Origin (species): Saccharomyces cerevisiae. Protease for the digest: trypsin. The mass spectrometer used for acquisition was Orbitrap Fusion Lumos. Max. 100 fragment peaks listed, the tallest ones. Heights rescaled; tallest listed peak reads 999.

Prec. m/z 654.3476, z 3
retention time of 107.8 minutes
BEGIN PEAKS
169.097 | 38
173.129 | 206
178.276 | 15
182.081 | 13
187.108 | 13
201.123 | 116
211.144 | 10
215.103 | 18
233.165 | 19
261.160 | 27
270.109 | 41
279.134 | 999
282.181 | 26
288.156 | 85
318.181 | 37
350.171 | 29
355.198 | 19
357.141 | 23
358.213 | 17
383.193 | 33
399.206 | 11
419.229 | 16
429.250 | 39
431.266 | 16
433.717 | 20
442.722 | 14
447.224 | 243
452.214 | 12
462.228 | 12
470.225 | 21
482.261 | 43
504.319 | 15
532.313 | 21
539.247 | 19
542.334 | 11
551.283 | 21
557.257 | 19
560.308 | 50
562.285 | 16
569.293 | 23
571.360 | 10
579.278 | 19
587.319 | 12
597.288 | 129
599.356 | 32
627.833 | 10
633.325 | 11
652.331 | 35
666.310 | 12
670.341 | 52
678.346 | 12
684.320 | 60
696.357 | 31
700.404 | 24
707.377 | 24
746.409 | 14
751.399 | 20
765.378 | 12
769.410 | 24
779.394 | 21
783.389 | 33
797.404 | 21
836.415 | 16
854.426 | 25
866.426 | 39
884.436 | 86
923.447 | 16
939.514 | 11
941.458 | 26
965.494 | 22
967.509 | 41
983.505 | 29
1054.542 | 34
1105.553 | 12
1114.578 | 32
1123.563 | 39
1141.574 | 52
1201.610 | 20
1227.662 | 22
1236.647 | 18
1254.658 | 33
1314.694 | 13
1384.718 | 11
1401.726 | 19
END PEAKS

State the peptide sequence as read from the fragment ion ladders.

The precursor at m/z 654.3476, charge 3+, has a neutral mass of 1960.021 Da.

Starting from water plus a proton (19.018), the y series reads from the C-terminus:
y1 182.081: +163.063 = Y
y2 279.134: +97.053 = P
y3 350.171: +71.037 = A
y4 447.224: +97.053 = P
y5 560.308: +113.084 = L/I
y6 707.377: +147.069 = F
Last y -> MH+ (whole peptide): 1253.65 = a gap (residues unknown)

b series, read from the N-terminus, starting from a proton (1.007):
b2 201.123: +200.116 = a gap that fits L/I + S, or T + V (order open)
b3 288.156: +87.033 = S
b ion 557.257: +269.101 = a gap (residues unknown)
b ion 670.341: +113.084 = L/I
b ion 769.410: +99.069 = V
b ion 884.436: +115.026 = D
b ion 983.505: +99.069 = V
b ion 1141.574: +158.069 = a gap that fits A + S, or G + T (order open)
b ion 1254.658: +113.084 = L/I
b ion 1401.726: +147.068 = F

Result: [200.116 Da]S[269.101 Da]LVDV[158.069 Da]LFLPAPY, incomplete where a mass is shown. Read L as L or I.

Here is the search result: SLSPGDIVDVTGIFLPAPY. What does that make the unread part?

SL weighs 200.116, for the gap of 200.116.
PGD weighs 269.101, for the gap of 269.101.
TG weighs 158.069, for the gap of 158.069.
Peptide mass: 1960.019 Da (calculated).

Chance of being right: 0.99
Fragment matches: int. PA (169.097) | a2+ (173.129) | y1+ (182.081) | int. VD-CO (187.108) | b2+ (201.123) | int. LP (211.144) | int. VD (215.103) | int. IF-CO (233.165) | int. IF (261.160) | int. PGD (270.109) | y2+ (279.134) | int. LPA (282.181) | b3+ (288.156) | int. GIF (318.181) | y3+ (350.171) | int. LSPG (355.198) | int. SPGD (357.141) | int. FLP (358.213) | int. PGDI (383.193) | int. TGIF (419.229) | int. FLPA (429.250) | int. GIFL (431.266) | y4+ (447.224) | int. PGDIV (482.261) | b6-H2O+ (539.247) | b6+ (557.257) | y5+ (560.308) | int. PGDIVD (597.288) | b7-H2O+ (652.331) | b7+ (670.341) | y6+ (707.377) | b8-H2O+ (751.399) | b8+ (769.410) | b9-H2O+ (866.426) | b9+ (884.436) | b10-H2O+ (965.494) | b10+ (983.505) | b12-H2O+ (1123.563) | b12+ (1141.574) | b13-H2O+ (1236.647) | b13+ (1254.658) | b14+ (1401.726)